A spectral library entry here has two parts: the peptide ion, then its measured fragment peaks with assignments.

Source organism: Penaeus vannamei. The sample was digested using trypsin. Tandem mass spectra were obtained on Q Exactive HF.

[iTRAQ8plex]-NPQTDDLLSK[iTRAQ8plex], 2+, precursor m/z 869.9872
110.0712	27	?
126.0544	6	?
133.0422	5	?
136.0755	14	?
138.0544	5	?
139.0860	22	?
141.0929	37	?
143.1004	8	?
145.0987	16	?
147.1095	46	?
149.1160	25	?
157.0966	10	?
158.0806	6	?
159.1037	18	?
160.0869	10	?
161.1099	6	?
163.0966	7	?
163.1106	13	?
171.0756	8	?
175.1187	25	?
201.1819	35	?
203.1831	64	?
204.0853	6	?
205.1898	33	?
219.1927	26	?
221.1936	47	?
223.2001	25	?
226.1173	6	?
228.0969	10	?
253.0781	23	?
255.0845	7	?
297.1186	10	?
305.2060	28	cleaved tag
315.1294	10	?
321.1993	6	?
323.2175	14	?
362.2272	6	?
376.2417	8	?
391.2538	8	a(1)
404.2745	10	?
418.2436	7	?
419.2480	100	b(1)
420.2414	22	?
444.1702	8	?
451.3117	49	y(1)
461.2950	6	?
538.3419	20	y(2)
562.3453	6	?
579.3690	7	?
644.3558	6	b(3)
651.4233	8	y(3)
692.4576	13	?
764.5081	7	y(4)
852.4478	6	?
860.4359	6	b(5)
860.9610	5	precursor-H2O++
861.4570	9	precursor-NH3++
879.5344	7	y(5)
975.6268	23	?
1016.5233	5	?
1088.5439	6	b(7)
1320.7250	23	y(9)
1434.7703	20	?
1680.8632	9	?
Confidence in the match: 0.99

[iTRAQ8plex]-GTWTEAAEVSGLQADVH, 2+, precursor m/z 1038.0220
101.0715	4	imm. Q
110.0714	47	imm. H
126.0546	6	?
136.0756	13	?
138.0548	11	?
139.0862	5	?
141.0931	12	?
143.1010	9	?
145.0988	12	?
145.1097	5	?
147.1097	11	?
149.1164	4	?
156.0766	100	y(1)
157.0970	5	?
159.0911	4	imm. W
159.1040	6	?
160.0873	6	?
163.1109	7	?
168.0658	6	?
171.1125	4	int(GL)
175.1190	7	?
201.1821	23	?
203.1835	16	?
204.0861	11	?
205.1901	8	?
219.1923	17	?
221.1939	12	?
223.2007	6	?
227.1014	5	?
237.1348	5	y(2)-H2O
253.0790	14	?
255.1446	28	y(2)
305.2078	13	?
315.1303	6	int(QAD)
323.2179	10	?
362.2306	12	b(1)
370.1705	10	y(3)
376.2398	5	?
404.2751	6	?
419.2443	4	?
420.2320	4	?
441.2091	11	y(4)
451.3138	13	?
463.2789	9	b(2)
475.7455	8	?
511.2650	9	?
552.2431	6	y(5)-NH3
569.2657	4	y(5)
572.2668	4	?
575.7856	7	?
649.3594	7	b(3)
750.4057	5	b(4)
791.4586	4	?
826.4146	6	?
879.4535	13	b(5)
950.4854	13	b(6)
1021.5250	13	b(7)
1029.5149	5	precursor-NH3++
1150.5673	20	b(8)
1249.6340	11	b(9)
1336.6687	4	b(10)
1393.6913	5	b(11)
1506.7830	4	b(12)
1820.8914	4	b(15)
Confidence in the match: 0.99

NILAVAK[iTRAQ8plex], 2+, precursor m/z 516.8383
102.0552	10	?
110.0714	52	?
112.1122	29	?
129.1022	10	?
136.0755	34	?
139.0864	18	?
141.0926	31	?
143.0986	21	?
145.0998	34	?
147.1096	29	?
149.1163	14	?
153.1069	28	?
155.1539	15	?
156.0765	13	?
157.0964	21	?
158.0803	25	?
158.1083	10	?
159.1036	26	?
160.0876	42	?
160.1154	12	?
161.1102	14	?
162.0934	13	?
163.0972	34	?
163.1107	51	?
175.1191	40	?
181.1214	19	?
183.1125	13	?
183.1489	90	?
188.1100	10	?
189.0896	18	?
199.1074	17	?
200.1391	92	a(2)
201.1820	66	?
203.1833	29	?
205.1899	17	?
211.1437	87	?
219.1925	64	?
221.1940	24	?
223.2006	15	?
227.1021	24	?
228.1338	55	b(2)
252.1423	10	?
253.0786	30	?
274.1870	10	?
288.2018	12	?
305.2085	35	?
323.2173	20	?
340.1862	51	?
341.2224	22	b(3)
362.2271	19	?
369.2045	17	?
404.2780	14	?
418.2926	39	?
451.3152	100	y(1)
461.2977	10	?
522.3528	38	y(2)
562.3491	13	?
580.3599	30	?
612.2753	38	?
621.4223	22	y(3)
692.4561	22	y(4)
693.4499	25	?
805.5494	12	y(5)
822.4878	17	?
Confidence in the match: 0.98

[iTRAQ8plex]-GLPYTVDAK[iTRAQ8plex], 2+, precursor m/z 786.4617
110.0717	26	?
136.0761	18	imm. Y
138.0552	6	?
139.0867	27	?
141.0934	44	?
143.1012	20	?
143.1103	11	?
145.0997	36	?
145.1102	9	?
147.1101	44	?
149.1166	33	?
155.0818	8	?
157.0973	15	?
159.1044	20	?
160.0885	7	?
161.1102	8	?
163.0977	8	?
163.1116	23	?
175.1193	22	?
188.1096	8	?
201.1823	72	?
203.1838	70	?
205.1906	46	?
219.1928	59	?
221.1943	50	?
223.2011	35	?
226.1184	8	?
233.1311	7	?
247.1049	6	?
253.0806	7	?
305.2086	41	cleaved tag
323.2189	23	?
344.1596	8	?
362.2280	94	b(1)
374.2312	7	?
376.2422	8	?
404.2775	8	?
418.2917	14	?
447.3176	60	a(2)
451.3147	54	y(1)
452.3292	8	?
475.1982	7	?
475.3126	100	b(2)
522.3503	63	y(2)
533.3240	7	?
548.3694	33	?
571.3199	8	?
572.8402	9	?
580.3567	8	?
637.3722	20	y(3)
705.9355	7	?
707.4373	7	a(4)
735.4344	12	b(4)
793.4068	10	?
818.4767	7	b(5)-H2O
836.4927	6	b(5)
837.4943	9	y(5)
894.9468	9	?
1023.5361	11	?
1050.5708	14	b(7)
1097.6115	42	y(7)
1266.7212	8	?
1267.7192	33	?
1352.7517	7	?
Confidence in the match: 0.99